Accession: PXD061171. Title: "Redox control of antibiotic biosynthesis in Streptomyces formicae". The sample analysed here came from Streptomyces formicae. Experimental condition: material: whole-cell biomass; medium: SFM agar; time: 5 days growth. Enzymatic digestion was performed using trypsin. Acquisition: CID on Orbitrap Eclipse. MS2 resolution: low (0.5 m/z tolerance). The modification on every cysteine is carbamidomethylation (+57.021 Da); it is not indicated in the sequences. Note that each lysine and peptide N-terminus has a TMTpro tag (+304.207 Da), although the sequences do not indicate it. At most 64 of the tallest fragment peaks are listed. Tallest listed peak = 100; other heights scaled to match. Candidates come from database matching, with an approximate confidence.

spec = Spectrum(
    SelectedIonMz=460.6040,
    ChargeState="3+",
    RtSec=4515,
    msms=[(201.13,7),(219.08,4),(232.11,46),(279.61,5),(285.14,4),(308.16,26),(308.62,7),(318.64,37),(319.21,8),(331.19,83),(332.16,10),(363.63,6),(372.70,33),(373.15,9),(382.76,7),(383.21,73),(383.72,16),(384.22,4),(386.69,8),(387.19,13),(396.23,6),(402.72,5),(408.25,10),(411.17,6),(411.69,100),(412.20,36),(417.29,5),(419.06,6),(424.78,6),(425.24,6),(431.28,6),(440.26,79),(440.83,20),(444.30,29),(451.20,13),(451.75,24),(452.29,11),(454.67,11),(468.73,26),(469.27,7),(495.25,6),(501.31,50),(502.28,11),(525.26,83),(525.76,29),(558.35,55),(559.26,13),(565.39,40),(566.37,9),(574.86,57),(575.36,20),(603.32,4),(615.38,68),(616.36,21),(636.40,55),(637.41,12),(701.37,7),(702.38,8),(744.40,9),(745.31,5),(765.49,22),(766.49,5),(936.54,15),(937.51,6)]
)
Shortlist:
* FLAEGGGLVGR (near certain)
Mods: only the fixed ones
Formula: C56[13C]7H103N15[15N]2O17
Error: +0.6 ppm
Backbone bonds with an ion: 9 of 10
Protein: Peptidase M14 domain-containing protein (KY5_2482, A0A291Q6T9)
Protein positions: 717-727
Protein's organism: Streptomyces formicae
Measured neutral mass: 1378.790 Da
Order not fixed by the main ion series: F1-L2
Explained peaks: 232.11 y2, 279.61 y6^2, 308.16 y7^2, 331.19 y3, 372.70 y8^2, 402.72 b5-H2O^2, 408.25 y9^2, 411.69 b5^2, 431.28 b6-H2O^2, 440.26 b6^2, 444.30 y4, 454.67 precursor-H2O^3, 468.73 b7^2, 501.31 y5, 502.28 y5 M+1, 525.26 b8^2, 558.35 y6, 559.26 y6 M+1, 565.39 b2, 566.37 b2 M+1, 574.86 b9^2, 603.32 b10^2, 615.38 y7, 616.36 y7 M+1, 636.40 b3, 637.41 b3 M+1, 744.40 y8, 745.31 y8 M+1, 765.49 b4, 766.49 b4 M+1, 936.54 b7, 937.51 b7 M+1